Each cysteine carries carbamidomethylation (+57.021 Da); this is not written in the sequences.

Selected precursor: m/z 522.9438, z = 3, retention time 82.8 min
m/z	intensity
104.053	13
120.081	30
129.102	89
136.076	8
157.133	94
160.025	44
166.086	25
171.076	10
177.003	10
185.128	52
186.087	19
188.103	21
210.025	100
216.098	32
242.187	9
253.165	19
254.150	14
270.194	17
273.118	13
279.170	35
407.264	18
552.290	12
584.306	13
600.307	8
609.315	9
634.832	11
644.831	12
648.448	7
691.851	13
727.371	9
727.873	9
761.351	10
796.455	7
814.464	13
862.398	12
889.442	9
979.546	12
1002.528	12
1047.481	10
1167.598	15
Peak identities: 166.086 y1 +F, 279.170 y2 +I, 407.264 y3 +K, 648.448 y5 +KI, 979.546 y8 +DTD, 1167.598 y10 +GM, 584.306 y10²⁺, 634.832 y11²⁺ +T, 691.851 y12²⁺ +N, 727.371 y13²⁺ +A, 185.128 b2 +IA, 1047.481 b10, 644.831 b12²⁺ +IK, 157.133 a2, 186.087 int. AN, 188.103 int. NT-CO, 216.098 int. NT, 242.187 int. KI, 273.118 int. NTG, 104.053 immonium M, 120.081 immonium F, 727.873 y13²⁺ isotope
Top candidate: IANTGMDTDKIKIF [almost certain, 99%]
Modifications: none; Formula: C69H115N17O22S; Theoretical neutral mass: 1565.8123 Da; Mass error: -1.8 ppm; Intensity explained: 54%; Bonds covered: 10 of 13; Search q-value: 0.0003; Taxon: Homo sapiens; Measured neutral mass: 1565.810 Da; Order not fixed by the main ion series: G5-M6, D7-D9

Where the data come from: The sample was obtained from Homo sapiens. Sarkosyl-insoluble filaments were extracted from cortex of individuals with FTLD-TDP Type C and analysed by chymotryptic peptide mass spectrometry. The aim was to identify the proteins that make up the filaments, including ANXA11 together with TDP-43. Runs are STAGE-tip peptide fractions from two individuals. Enzyme: chymotrypsin. Acquisition details: instrument Q Exactive Plus, fragmentation HCD.